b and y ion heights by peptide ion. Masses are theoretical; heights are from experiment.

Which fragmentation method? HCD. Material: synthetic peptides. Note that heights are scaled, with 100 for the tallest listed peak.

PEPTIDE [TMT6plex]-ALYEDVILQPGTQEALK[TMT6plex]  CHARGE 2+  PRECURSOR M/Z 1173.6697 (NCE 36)
301.207|18.99 = b1
376.276|28.00 = y1
414.291|26.00 = b2
489.360|14.00 = y2
560.397|14.00 = y3
577.355|18.01 = b3
689.440|7.00 = y4
706.397|18.99 = b4
817.498|6.00 = y5
821.424|79.98 = b5
920.493|52.98 = b6
975.567|10.00 = y7
1033.577|54.00 = b7
1072.620|100.00 = y8
1146.661|32.01 = b8
1200.679|9.00 = y9
1274.719|31.01 = b9
1313.763|17.00 = y10
1426.847|9.00 = y11
1525.915|3.00 = y12

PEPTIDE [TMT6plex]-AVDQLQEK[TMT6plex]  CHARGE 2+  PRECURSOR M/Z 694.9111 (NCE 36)
301.207|48.34 = b1
376.276|64.99 = y1
400.276|35.01 = b2
505.318|25.00 = y2
515.303|100.00 = b3
633.377|39.99 = y3
643.361|36.67 = b4
746.461|25.00 = y4
756.445|30.00 = b5
874.520|45.00 = y5
884.504|56.69 = b6
989.547|36.67 = y6
1013.547|16.66 = b7
1088.615|20.00 = y7

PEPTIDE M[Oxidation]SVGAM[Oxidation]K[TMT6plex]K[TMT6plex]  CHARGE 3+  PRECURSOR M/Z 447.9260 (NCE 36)
235.075|28.00 = b2
334.143|14.00 = b3
367.270|30.00 = y2(2+)
376.276|24.00 = y1
440.788|24.00 = y3(2+)
476.307|18.01 = y4(2+)
504.817|100.00 = y5(2+)
554.352|22.00 = y6(2+)
597.868|14.00 = y7(2+)

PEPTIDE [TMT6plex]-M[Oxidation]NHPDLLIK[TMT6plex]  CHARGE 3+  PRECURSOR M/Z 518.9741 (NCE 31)
314.657|13.00 = b3(2+)
363.184|2.00 = b4(2+)
376.276|56.98 = y1
377.206|1.00 = b1
420.697|75.00 = b5(2+)
464.307|37.01 = y6(2+)
477.239|50.98 = b6(2+)
489.360|100.00 = y2
491.249|6.00 = b2
532.837|1.00 = y7(2+)
533.781|27.00 = b7(2+)
589.858|1.00 = y8(2+)
590.323|3.00 = b8(2+)
602.444|47.00 = y3
628.307|45.00 = b3
715.528|25.00 = y4
830.555|13.00 = y5
927.608|10.00 = y6

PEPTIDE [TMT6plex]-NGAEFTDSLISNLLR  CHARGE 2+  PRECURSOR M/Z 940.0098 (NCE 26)
175.119|27.00 = y1
288.203|4.00 = y2
344.213|24.00 = b1
401.235|7.00 = b2
472.272|21.00 = b3
601.314|32.01 = b4
602.362|13.00 = y5
715.446|7.00 = y6
828.530|4.00 = y7
849.430|7.00 = b6
915.562|100.00 = y8
964.457|87.99 = b7
1030.589|8.00 = y9
1051.489|8.00 = b8
1131.637|12.00 = y10
1164.573|11.00 = b9
1277.657|20.00 = b10
1278.705|28.00 = y11
1478.785|10.00 = y13
1535.806|17.00 = y14
1704.901|9.00 = b14

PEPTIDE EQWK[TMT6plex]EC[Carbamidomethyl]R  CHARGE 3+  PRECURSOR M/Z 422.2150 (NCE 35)
175.119|48.00 = y1
258.108|6.00 = b2
335.150|85.01 = y2
411.229|93.02 = y4(2+)
464.192|62.01 = y3
504.268|100.00 = y5(2+)
568.298|5.00 = y6(2+)

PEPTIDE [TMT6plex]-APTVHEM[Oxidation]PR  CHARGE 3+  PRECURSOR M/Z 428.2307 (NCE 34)
175.119|14.00 = y1
272.172|15.00 = y2
301.207|52.98 = b1
343.158|70.02 = y5(2+)
368.221|33.01 = b5(2+)
398.260|3.00 = b2
419.207|15.00 = y3
432.742|24.00 = b6(2+)
491.742|15.00 = y8(2+)
499.308|100.00 = b3
506.260|7.00 = b7(2+)
548.250|47.00 = y4
598.376|96.00 = b4
685.309|27.00 = y5

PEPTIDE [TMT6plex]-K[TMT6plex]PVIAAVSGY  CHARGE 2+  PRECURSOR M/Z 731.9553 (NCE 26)
182.081|8.00 = y1
239.103|5.00 = y2
326.135|10.00 = y3
425.203|3.00 = y4
484.339|22.00 = b5(2+)
496.240|1.00 = y5
519.857|85.99 = b6(2+)
567.277|1.00 = y6
569.392|100.00 = b7(2+)
587.428|9.00 = b1
612.908|52.00 = b8(2+)
641.418|14.00 = b9(2+)
896.633|2.00 = b4
967.670|2.00 = b5
1038.708|3.00 = b6
1137.776|2.00 = b7